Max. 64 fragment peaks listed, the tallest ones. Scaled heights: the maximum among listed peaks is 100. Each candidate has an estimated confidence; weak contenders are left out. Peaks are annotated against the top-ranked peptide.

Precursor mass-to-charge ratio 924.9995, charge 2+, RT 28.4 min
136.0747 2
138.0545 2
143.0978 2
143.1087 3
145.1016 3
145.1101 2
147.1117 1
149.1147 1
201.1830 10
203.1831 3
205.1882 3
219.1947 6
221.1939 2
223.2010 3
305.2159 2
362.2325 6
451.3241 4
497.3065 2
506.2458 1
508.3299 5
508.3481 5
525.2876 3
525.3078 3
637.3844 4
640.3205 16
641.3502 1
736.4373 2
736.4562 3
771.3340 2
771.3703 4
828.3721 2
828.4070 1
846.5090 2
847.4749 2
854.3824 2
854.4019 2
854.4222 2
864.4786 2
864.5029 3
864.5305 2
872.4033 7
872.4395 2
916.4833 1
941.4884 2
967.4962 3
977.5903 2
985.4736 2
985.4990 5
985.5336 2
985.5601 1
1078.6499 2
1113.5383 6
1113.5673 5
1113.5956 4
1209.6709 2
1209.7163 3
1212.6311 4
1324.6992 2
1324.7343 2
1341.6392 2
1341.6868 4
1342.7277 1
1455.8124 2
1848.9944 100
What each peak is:
451.32: y1
508.35: y2
637.38: y3
736.46: y4
864.50: y5
977.59: y6
1078.65: y7
1209.67: y8
1324.70: y9
362.23: b1
525.29: b2
640.32: b3
771.37: b4
872.40: b5
985.50: b6
1113.57: b7
1212.63: b8
1341.69: b9
846.51: y5-18
847.47: y5-17
854.40: b5-18
967.50: b6-18
497.31: a2
916.48: precursor-17^2+
1848.99: precursor
136.07: imm. Y
305.22: whole tag
Peptide candidates:
- [iTRAQ8plex]-GYDMTIQVEGK[iTRAQ8plex]	confident
Molecular formula: C67[13C]14H133N19[15N]2O25S; Mass error: -3.7 ppm; Explained intensity: 68%; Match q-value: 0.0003; Source protein: Pregnancy zone protein-like (PZP, A0ABI7YCX2); Protein positions: 313-323; Species: Felis catus

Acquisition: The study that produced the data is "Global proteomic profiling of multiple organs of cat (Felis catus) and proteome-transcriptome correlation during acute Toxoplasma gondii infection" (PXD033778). Source species: Felis catus. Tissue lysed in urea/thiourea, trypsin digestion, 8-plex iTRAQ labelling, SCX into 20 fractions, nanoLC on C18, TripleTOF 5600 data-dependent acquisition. Digestion of the proteins employed trypsin. MS instrument: TripleTOF 5600.